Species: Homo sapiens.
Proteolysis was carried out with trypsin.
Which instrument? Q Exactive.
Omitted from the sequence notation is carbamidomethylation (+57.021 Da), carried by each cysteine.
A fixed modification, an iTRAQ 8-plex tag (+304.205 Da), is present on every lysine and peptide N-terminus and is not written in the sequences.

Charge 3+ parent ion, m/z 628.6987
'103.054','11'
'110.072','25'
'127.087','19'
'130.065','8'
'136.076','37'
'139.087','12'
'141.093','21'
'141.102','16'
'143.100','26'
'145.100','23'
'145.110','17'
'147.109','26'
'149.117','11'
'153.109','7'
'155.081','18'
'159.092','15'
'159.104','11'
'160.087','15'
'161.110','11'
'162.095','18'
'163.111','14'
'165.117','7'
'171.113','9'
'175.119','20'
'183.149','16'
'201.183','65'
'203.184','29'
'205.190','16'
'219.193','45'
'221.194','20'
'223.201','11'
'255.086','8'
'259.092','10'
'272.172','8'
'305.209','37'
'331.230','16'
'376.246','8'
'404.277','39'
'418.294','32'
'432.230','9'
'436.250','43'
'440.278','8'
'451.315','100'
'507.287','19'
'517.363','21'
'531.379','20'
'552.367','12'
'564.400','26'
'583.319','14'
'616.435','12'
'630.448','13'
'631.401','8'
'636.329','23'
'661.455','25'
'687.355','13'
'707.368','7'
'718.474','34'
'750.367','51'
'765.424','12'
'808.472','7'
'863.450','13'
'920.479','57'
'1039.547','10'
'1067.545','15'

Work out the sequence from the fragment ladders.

The precursor at m/z 628.6987, charge 3+, has a neutral mass of 1883.074 Da.

y series, reading in from the C-terminus, initial value water plus a proton (19.018):
y1 451.315: +432.297 = K(+304.21)
y2 564.400: +113.085 = L/I
y3 661.455: +97.055 = P
y4 718.474: +57.019 = G
End of the y ladder to MH+: 1165.61 = a stretch that the mass alone does not identify

b ions, from the N-terminus, starting at a proton (1.007):
b1 436.250: +435.243 = M with the terminal +304.21
b2 507.287: +71.037 = A
b3 636.329: +129.042 = E
b4 750.367: +114.038 = N
b5 863.450: +113.083 = L/I
b6 920.479: +57.029 = G
b7 1067.545: +147.066 = F

Joining the ladders at b 1067.545 and y 718.474: 99.07 = V

The sequence assigned to this spectrum is MAENLGFVGPLK, and its computed mass is 1883.080 Da. The ladders do not distinguish L from I.

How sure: 0.99
Interpreted peaks: 451.315 [y(1)], 920.479 [b(6)], 750.367 [b(4)], 436.250 [b(1)], 305.209 [tag ion], 718.474 [y(4)], 564.400 [y(2)], 661.455 [y(3)], 636.329 [b(3)], 507.287 [b(2)], 331.230 [y(3)++], 1067.545 [b(7)], 863.450 [b(5)], 1039.547 [a(7)]